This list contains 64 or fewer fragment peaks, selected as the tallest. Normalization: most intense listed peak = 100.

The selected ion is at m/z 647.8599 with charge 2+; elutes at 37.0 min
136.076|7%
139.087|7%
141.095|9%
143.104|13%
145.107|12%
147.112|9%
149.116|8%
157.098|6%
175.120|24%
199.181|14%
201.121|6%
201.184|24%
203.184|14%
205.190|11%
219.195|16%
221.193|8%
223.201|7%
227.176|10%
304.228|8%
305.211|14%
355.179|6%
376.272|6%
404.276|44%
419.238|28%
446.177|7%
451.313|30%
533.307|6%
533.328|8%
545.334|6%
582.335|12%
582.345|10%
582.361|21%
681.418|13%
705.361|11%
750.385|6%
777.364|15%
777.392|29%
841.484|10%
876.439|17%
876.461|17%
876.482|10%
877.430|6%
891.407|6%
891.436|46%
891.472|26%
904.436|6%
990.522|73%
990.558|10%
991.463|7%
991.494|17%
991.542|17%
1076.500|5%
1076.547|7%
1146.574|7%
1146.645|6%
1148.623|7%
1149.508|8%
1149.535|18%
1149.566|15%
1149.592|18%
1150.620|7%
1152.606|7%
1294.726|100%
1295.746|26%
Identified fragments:
891.44  y7
404.28  b1
175.12  y1
305.21  tag ion
705.36  y6
750.39  b3
545.33  y5
Best hit: (itraq8)-VWC(cam)VASLR (prob. 0.90)
Modified residues: an iTRAQ 8-plex tag on the N-terminus and carbamidomethylation on C3
Elemental formula: C51[13C]7H95N16[15N]O14S
Precursor mass error: -9.1 ppm
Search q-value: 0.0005
Protein: Coatomer subunit beta' (COPB2, A0ABI7XSD1)
Protein positions: 274-281
Precursor neutral mass: 1293.705 Da
Residues the ladder does not order: V4-L7

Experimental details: Source species: Felis catus. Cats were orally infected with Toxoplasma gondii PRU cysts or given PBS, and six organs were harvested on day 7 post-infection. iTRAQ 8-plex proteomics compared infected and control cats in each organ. Experimental condition: time: 7 days post-infection. Enzyme: trypsin. The instrument in this experiment was TripleTOF 5600.